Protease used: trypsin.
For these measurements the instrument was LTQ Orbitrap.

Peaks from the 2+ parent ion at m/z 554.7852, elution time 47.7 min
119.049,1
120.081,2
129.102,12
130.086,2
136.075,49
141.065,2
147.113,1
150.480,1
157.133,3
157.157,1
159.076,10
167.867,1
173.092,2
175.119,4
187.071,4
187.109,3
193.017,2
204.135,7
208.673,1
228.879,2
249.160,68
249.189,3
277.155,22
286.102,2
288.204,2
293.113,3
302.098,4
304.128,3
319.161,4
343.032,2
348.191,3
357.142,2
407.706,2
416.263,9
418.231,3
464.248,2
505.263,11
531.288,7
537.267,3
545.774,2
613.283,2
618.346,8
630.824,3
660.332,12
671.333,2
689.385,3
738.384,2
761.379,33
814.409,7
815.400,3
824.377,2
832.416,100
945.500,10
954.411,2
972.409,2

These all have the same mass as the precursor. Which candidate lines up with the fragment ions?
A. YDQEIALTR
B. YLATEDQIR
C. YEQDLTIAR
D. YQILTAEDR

B, peptide YLATEDQIR. b and y ions matched: 2 for A, 10 for B, 3 for C and 2 for D.

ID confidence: 99%
Labelled peaks: 136.075 Y immonium, 173.092 int AT, 175.119 y1, 249.160 a2, 277.155 b2, 288.204 y2, 348.191 b3, 407.706 y7-18^2, 416.263 y3, 464.248 y8-18^2, 531.288 y4, 660.332 y5, 761.379 y6, 814.409 y7-18, 832.416 y7, 945.500 y8